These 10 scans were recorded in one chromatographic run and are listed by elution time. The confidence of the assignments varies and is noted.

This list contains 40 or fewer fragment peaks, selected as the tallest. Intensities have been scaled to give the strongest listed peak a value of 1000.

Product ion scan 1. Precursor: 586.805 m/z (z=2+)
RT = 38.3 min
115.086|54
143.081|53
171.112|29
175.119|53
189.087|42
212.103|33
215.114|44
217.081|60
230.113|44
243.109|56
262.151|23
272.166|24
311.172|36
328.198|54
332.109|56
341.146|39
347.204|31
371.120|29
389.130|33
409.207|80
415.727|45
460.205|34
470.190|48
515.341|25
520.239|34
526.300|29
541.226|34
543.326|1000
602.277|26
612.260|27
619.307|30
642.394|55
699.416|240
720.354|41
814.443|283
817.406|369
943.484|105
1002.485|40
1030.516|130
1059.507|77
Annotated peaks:
- 175.119: y1 +R
- 515.341: y4 +ALR
- 415.727: y7++ +EAD
Peptide matches:
1. VGADEADALRR [moderate, 75%]
2. LGGGAPTVEESR [very low, 15%]
3. other [very low, 10%]
Neutral mass: 1171.595 Da

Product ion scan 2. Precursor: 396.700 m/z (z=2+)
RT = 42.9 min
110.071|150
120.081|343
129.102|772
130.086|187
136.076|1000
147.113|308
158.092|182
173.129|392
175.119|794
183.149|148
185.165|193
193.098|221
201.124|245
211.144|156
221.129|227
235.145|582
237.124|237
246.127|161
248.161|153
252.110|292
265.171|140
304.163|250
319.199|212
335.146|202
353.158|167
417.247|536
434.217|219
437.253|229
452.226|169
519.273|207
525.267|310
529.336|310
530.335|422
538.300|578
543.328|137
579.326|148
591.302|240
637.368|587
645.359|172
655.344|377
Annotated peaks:
- 147.113: y1 +K
- 417.247: y4 +VNG
- 530.335: y5 +L
- 645.359: y6 +D
- 129.102: y1-H2O
- 130.086: y1-NH3
- 525.267: b5-CH4SO
Peptide matches:
1. M[+15.9949]DLVNGK [high, 90%]
PTMs: oxidation on M1 | Explained intensity: 22% | Neutral mass: 791.385 Da | Residues the ladder does not order: V4-G6

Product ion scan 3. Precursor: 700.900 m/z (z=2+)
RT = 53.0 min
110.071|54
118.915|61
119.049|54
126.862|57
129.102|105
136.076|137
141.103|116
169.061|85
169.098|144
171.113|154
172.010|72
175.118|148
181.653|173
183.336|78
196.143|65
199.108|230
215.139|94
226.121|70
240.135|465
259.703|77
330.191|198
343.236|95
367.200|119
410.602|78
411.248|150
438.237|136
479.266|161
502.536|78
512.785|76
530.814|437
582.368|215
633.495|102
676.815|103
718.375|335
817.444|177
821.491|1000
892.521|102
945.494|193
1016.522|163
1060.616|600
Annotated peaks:
- 343.236: y3 +PVK
- 582.368: y6 +PAA
- 821.491: y9 +PAA
- 411.248: y9++
- 892.521: y10 +A
- 1060.616: y12 +PA
- 530.814: y12++
- 240.135: b3 +AAP
- 438.237: b5 +TP
- 129.102: y1-H2O
- 141.103: internal AP-CO
- 169.098: internal AP
- 171.113: internal PT-CO
- 199.108: internal PT
- 367.200: internal APTP
- 479.266: internal PAAPAA
Peptide matches:
1. AAPTPAAPAAPAAPVK [high, 90%]
PTMs: none | Explained intensity: 61% | Neutral mass: 1399.785 Da | Residues the ladder does not order: A1-P3, P8-A10, P11-A13, P14-K16

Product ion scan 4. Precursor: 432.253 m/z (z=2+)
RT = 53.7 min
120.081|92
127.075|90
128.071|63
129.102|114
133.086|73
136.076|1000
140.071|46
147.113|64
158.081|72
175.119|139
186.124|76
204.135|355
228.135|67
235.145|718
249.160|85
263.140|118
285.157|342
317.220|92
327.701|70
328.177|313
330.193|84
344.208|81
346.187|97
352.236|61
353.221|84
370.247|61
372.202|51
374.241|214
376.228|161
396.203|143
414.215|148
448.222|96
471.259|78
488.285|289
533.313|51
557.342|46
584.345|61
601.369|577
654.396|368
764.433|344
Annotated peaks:
- 147.113: y1 +K
- 204.135: y2 +G
- 317.220: y3 +I
- 374.241: y4 +G
- 488.285: y5 +N
- 601.369: y6 +L
- 764.433: y7 +Y
- 263.140: b2 +VY
- 376.228: b3 +L
- 129.102: y1-H2O
- 186.124: y2-H2O
- 471.259: y5-NH3
- 584.345: y6-NH3
- 235.145: a2
- 228.135: internal LN
- 285.157: internal LNG
- 448.222: internal YLNG
- 136.076: imm(Y)
Peptide matches:
1. VYLNGIGK [very high, 99%]
PTMs: none | Explained intensity: 67% | Neutral mass: 862.491 Da | Residues the ladder does not order: none

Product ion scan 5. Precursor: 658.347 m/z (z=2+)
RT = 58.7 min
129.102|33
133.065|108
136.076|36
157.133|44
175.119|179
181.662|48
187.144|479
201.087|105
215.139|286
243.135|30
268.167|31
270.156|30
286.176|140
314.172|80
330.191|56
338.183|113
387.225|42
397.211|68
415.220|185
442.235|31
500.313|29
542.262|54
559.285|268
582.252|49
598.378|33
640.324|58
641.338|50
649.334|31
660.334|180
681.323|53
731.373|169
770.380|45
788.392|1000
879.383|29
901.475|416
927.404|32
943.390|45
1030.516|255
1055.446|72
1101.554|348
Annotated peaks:
- 175.119: y1 +R
- 559.285: y5
- 660.334: y6 +T
- 731.373: y7 +A
- 788.392: y8 +G
- 901.475: y9 +L
- 1030.516: y10 +E
- 1101.554: y11 +A
- 215.139: b2 +TL
- 286.176: b3 +A
- 415.220: b4 +E
- 542.262: y5-NH3
- 770.380: y8-H2O
- 442.235: y9-H2O++
- 268.167: b3-H2O
- 397.211: b4-H2O
- 187.144: a2
- 387.225: a4
- 201.087: internal AE
- 243.135: internal EL
- 314.172: internal LAE
Peptide matches:
1. TLAELGATPTADR [very high, 99%]
PTMs: none | Explained intensity: 82% | Neutral mass: 1314.679 Da | Residues the ladder does not order: T1-L2, P9-D12

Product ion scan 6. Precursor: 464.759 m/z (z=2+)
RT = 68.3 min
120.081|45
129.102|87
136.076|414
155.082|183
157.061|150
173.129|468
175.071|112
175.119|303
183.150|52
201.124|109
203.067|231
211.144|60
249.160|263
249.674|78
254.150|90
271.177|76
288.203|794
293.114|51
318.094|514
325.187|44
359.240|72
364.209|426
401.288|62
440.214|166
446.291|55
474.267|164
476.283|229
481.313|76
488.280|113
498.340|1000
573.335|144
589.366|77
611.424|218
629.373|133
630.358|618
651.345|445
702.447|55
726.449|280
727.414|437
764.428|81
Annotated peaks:
- 175.119: y1 +R
- 288.203: y2 +I
- 401.288: y3 +I
- 498.340: y4 +P
- 249.674: y4++
- 611.424: y5 +L
- 726.449: y6 +D
- 203.067: b2 +SD
- 318.094: b3 +D
- 271.177: y2-NH3
- 481.313: y4-NH3
- 175.071: a2
- 183.150: internal LP-CO
- 211.144: internal LP
Peptide matches:
1. SDDLPIIR [very high, 99%]
PTMs: none | Explained intensity: 43% | Neutral mass: 927.503 Da | Residues the ladder does not order: S1-D2
Likely co-fragmented peptide: SLPGVADLR (2+, m/z 464.27): b2 201.124, y4 474.267, y5 573.335, y6 630.358, y7 727.414

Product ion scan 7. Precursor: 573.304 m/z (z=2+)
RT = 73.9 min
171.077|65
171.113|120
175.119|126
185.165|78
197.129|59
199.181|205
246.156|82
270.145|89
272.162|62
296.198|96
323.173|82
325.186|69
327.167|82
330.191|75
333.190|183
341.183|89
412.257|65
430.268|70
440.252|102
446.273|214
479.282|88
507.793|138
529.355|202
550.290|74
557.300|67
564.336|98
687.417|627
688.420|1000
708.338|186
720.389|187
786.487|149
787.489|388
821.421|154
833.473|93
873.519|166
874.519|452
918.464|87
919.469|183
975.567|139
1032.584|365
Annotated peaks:
- 175.119: y1 +R
- 708.338: y6
- 821.421: y7 +L
- 325.186: b3 +NPL
Peptide matches:
1. NPLLTEAMTR [high, 90%]
PTMs: none | Explained intensity: 8% | Neutral mass: 1144.593 Da | Residues the ladder does not order: N1-L3, T5-T9
Likely co-fragmented peptide: LGTSVIQLSAR (2+, m/z 572.84): b2 171.113, y2 246.156, b3 272.162, y3 333.190, y4 446.273, y6 687.417, y7 786.487, y8 873.519

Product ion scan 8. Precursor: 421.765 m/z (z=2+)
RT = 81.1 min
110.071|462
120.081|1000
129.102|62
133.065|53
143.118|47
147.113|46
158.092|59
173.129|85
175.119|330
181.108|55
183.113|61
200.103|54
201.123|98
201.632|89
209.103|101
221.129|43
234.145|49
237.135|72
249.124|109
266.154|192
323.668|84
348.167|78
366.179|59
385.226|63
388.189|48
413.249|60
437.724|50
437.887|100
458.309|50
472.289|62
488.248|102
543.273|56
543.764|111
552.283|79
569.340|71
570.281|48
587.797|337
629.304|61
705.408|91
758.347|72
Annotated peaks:
- 175.119: y1 +R
- 458.309: y4 +LAV
- 385.226: b3 +RLD
- 569.340: b5 +LA
- 158.092: y1-NH3
- 413.249: precursor-NH3++
Peptide matches:
1. RLDLAVR [high, 90%]
PTMs: none | Explained intensity: 13% | Neutral mass: 841.515 Da | Residues the ladder does not order: R1-D3, L4-A5

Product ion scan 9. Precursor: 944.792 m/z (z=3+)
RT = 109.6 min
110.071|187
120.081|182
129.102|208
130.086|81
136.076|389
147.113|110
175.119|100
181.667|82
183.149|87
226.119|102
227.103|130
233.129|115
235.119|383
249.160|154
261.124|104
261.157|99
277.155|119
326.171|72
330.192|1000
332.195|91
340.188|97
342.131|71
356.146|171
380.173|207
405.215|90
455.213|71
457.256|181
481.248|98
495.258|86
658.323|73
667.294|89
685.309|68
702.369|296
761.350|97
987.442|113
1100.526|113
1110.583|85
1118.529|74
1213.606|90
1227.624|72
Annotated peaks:
- 147.113: y1 +K
- 702.369: y6
- 1227.624: y12
- 481.248: b4
- 129.102: y1-H2O
- 130.086: y1-NH3
- 340.188: internal LPE
- 356.146: internal PEE
- 120.081: imm(F)
- 136.076: imm(Y)
Peptide matches:
1. LGFYLVGYGC[+57.0215]TTC[+57.0215]IGNSGPLPEEISK [low, 60%]
2. other [low, 40%]
Neutral mass: 2831.354 Da

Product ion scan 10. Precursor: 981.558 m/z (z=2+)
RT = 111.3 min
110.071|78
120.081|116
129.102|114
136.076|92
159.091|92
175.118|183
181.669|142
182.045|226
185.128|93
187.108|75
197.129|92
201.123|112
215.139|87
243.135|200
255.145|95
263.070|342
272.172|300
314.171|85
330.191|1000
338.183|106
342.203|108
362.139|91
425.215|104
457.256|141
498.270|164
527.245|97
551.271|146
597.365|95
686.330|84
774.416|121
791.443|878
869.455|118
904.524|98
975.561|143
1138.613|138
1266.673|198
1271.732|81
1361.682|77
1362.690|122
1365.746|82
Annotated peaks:
- 175.118: y1 +R
- 272.172: y2 +P
- 498.270: y4 +PE
- 791.443: y7 +PPV
- 904.524: y8 +L
- 975.561: y9 +A
- 1138.613: y10 +Y
- 1266.673: y11 +Q
- 1365.746: y12 +V
- 243.135: b2 +EL
- 342.203: b3 +V
- 597.365: b6 +LAA
- 255.145: y2-NH3
- 774.416: y7-NH3
- 215.139: a2
- 185.128: internal LA
- 197.129: internal PV
- 136.076: imm(Y)
Peptide matches:
1. ELVLAAVQYALPPVPEPR [very high, 99%]
PTMs: none | Explained intensity: 47% | Neutral mass: 1961.101 Da | Residues the ladder does not order: E1-L2, L4-A6, P12-V14, P15-E16

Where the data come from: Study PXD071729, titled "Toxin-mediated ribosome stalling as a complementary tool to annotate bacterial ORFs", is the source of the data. Source species: Mycobacterium tuberculosis H37Rv. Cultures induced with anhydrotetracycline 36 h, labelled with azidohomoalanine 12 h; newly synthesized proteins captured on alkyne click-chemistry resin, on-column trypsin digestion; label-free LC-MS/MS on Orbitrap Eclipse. Proteolysis was carried out with trypsin. Data were collected on Orbitrap Eclipse.